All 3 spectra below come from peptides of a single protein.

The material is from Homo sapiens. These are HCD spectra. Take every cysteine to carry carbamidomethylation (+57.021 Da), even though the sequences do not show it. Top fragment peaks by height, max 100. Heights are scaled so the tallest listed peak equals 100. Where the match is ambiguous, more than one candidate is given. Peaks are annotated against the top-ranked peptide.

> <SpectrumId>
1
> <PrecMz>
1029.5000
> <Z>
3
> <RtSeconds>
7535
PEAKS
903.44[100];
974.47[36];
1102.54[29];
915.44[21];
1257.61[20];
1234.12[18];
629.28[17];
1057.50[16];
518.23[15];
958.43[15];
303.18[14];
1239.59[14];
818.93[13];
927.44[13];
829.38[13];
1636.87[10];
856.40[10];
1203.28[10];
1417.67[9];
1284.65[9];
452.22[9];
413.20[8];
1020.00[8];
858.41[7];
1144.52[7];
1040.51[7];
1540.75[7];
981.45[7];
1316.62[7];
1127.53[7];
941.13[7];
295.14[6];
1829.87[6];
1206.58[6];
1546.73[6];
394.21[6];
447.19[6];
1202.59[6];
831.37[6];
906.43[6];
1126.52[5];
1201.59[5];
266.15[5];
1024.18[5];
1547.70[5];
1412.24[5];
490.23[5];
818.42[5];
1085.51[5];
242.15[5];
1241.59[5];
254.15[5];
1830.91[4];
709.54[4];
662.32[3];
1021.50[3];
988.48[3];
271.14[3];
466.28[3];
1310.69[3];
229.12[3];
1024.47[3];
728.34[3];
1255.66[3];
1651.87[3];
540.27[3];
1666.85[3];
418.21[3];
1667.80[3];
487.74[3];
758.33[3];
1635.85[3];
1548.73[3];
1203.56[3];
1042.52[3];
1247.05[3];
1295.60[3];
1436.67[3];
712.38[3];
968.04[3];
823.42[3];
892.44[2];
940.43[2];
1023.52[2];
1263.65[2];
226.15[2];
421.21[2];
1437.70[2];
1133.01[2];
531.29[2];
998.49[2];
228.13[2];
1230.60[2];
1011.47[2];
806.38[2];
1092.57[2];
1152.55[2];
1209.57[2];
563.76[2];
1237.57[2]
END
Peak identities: y3 +GAR 303.18; y4 +D 418.21; y5 +L 531.29; y5++ 266.15; y6 +M 662.32; y8 +GS 806.38; y9 +P 903.44; y9++ 452.22; y10 +A 974.47; y10++ 487.74; y11 +Q 1102.54; y12 +V 1201.59; y13 +D 1316.62; y14 +T 1417.67; y15 +E 1546.73; y18 +PSV 1829.87; y18++ 915.44; b4 447.19; b5 +A 518.23; b8 +PDV 829.38; b9 +E 958.43; b11 +VS 1144.52; b12 +L 1257.61; b15 +PSV 1540.75; y11-NH3 1085.51; y18-H2O++ 906.43; b11-H2O 1126.52; b12-H2O 1239.59; a5 490.23; int. VQ 228.13; int. EV 229.12; int. PSVE 413.20; int. PDVEV 540.27; int. PSVETD 629.28; b11-H2O M+1 1127.53; y12 M+1 1202.59
Putative IDs:
- AEVM[Oxidation]APDVEVSLPSVETDVQAPGSMLDGAR (prob. 99%)

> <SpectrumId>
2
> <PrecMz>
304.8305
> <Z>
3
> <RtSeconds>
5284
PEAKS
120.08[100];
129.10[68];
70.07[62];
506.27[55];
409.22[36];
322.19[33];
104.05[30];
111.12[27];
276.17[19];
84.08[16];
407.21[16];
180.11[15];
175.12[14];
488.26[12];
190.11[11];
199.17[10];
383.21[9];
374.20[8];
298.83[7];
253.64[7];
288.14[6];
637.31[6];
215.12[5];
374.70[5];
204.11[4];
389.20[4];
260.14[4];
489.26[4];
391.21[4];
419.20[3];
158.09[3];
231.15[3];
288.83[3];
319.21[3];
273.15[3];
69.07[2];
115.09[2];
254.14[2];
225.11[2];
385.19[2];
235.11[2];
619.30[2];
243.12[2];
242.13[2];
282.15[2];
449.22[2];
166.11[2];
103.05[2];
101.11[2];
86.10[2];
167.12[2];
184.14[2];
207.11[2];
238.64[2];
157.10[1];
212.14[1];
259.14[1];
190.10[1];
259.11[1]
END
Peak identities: y1 +R 175.12; y2 +F 322.19; y3 +S 409.22; y4 +P 506.27; y4++ 253.64; y5 +M 637.31; y6++ +K 383.21; b2 +FK 276.17; b3 +M 407.21; b3++ 204.11; y1-NH3 158.09; y3-H2O 391.21; y4-H2O 488.26; y5-H2O 619.30; y6-H2O++ 374.20; b2-NH3 259.14; b3-H2O 389.20; precursor-H2O+++ 298.83; int. SF-CO 207.11; int. SF 235.11; int. KM 260.14; immonium P 70.07; immonium K-NH3 84.08; immonium K 101.11; immonium M 104.05; immonium F 120.08
Putative IDs:
- FKMPSFR (prob. 99%)

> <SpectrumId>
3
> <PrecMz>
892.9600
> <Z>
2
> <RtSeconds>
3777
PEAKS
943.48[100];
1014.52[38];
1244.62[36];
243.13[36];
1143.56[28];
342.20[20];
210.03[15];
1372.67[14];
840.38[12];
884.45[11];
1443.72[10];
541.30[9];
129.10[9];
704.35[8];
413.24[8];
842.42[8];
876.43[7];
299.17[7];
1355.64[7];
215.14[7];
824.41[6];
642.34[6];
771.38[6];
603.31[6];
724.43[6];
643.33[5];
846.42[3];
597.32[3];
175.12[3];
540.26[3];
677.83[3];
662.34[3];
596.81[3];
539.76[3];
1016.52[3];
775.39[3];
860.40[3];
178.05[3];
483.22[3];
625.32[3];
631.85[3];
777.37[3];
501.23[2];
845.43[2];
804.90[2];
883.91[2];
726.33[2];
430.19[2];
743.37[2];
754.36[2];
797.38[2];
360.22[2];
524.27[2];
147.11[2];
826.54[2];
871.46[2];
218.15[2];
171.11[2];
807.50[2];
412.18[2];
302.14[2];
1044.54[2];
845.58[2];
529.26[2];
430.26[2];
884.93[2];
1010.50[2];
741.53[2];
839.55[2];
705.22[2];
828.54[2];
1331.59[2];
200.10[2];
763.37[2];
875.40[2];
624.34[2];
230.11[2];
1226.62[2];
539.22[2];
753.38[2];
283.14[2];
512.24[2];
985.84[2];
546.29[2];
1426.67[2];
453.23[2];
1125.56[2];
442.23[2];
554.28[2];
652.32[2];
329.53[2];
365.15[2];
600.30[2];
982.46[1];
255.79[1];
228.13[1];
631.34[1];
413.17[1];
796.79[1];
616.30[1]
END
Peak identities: y1 +K 147.11; y2 +A 218.15; y4 +AA 360.22; y6 +GE 546.29; y7 +G 603.31; y8 +T 704.35; y9 +A 775.39; y10 +A 846.42; y11 +P 943.48; y12 +A 1014.52; y13 +Q[Deamidated] 1143.56; y14 +T 1244.62; y15 +Q 1372.67; y16 +A 1443.72; b2 +LE 243.13; b3 +V 342.20; b4 +A 413.24; b5 +Q 541.30; b6 +T 642.34; b7 +Q[Deamidated] 771.38; b8 +A 842.42; b10 +PA 1010.50; y1-H2O 129.10; y6-NH3 529.26; y13-H2O 1125.56; y14-H2O 1226.62; y15-NH3 1355.64; y15-H2O++ 677.83; y16-NH3 1426.67; y17-NH3++ 763.37; b5-NH3 524.27; b6-H2O 624.34; b6-NH3 625.32; b7-H2O 753.38; b7-NH3 754.36; b8-H2O 824.41; a2 215.14; precursor-NH3++ 884.45; int. VA 171.11; int. AQ 200.10; int. QT 230.11; int. VAQ 299.17; int. TQ[Deamidated]A 302.14; int. AQTQ[Deamidated] 430.19
Putative IDs:
- LEVAQTQ[Deamidated]APAATGGEAAAK (prob. 99%)

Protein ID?
Protein AHNAK2 (AHNAK2, Q8IVF2).